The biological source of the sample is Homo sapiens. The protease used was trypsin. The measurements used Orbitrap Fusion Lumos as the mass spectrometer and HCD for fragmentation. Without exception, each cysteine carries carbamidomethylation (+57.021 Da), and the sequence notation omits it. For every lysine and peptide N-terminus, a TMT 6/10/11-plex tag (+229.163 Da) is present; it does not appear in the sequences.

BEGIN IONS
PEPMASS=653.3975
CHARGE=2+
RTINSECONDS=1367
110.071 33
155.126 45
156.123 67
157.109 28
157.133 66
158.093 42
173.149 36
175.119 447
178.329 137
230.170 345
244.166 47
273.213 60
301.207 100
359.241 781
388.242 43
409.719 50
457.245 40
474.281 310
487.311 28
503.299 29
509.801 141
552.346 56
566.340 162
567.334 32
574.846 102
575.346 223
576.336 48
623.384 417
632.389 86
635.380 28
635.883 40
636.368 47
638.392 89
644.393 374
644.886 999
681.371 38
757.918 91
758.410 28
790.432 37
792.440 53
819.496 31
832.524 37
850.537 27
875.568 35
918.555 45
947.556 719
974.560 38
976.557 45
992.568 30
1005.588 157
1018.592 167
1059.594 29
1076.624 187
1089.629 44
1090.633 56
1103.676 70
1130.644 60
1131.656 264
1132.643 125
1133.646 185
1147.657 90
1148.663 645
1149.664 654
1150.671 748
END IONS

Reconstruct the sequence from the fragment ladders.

The 2+ precursor ion, m/z 653.3975, has neutral mass 1304.780 Da.

y-ion series, C-terminus onward, starting at 19.018 (water plus a proton):
y1 175.119: +156.101 = R
y3 359.241: +184.122 = possibly A + L/I (order not shown)
y? 918.555: +559.314 = an unassigned stretch
y? 1005.588: +87.033 = S
Going from the last y ion to the whole peptide (MH+): 300.20 = A with the terminal +229.16

In the b series, reading runs from the N-terminus and begins at a proton (1.007):
b1 301.207: +300.200 = A with the terminal +229.16
b2 388.242: +87.035 = S
b4 832.524: +444.282 = possibly K(+229.16) + S (order not shown)
b5 947.556: +115.032 = D
b6 1018.592: +71.036 = A
From the last b ion to the whole peptide (MH+ - H2O): 269.19 = possibly L/I + R (order not shown)

Across the two ladders, b 1018.592 to the complement of y 175.119: 113.08 = L/I

Partial sequence: AS[444.282]DALR. Leu and Ile weigh the same, so both are written L.

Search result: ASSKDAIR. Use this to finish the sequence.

- SK[TMT6plex]: calculated 444.290, observed 444.282
Total: 1304.782 Da calculated, 1304.780 Da from the precursor.

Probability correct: 0.99
Fragment matches:
175.119 y1+
359.241 y3+
918.555 y6+
1005.588 y7+
503.299 y7++
301.207 b1+
388.242 b2+
832.524 b4+
947.556 b5+
474.281 b5++
1018.592 b6+
509.801 b6++
566.340 b7++
157.109 y1-H2O+
158.093 y1-NH3+
457.245 y4-NH3+
273.213 a1+
644.393 precursor-H2O++
644.886 precursor-NH3++
230.170 cleaved tag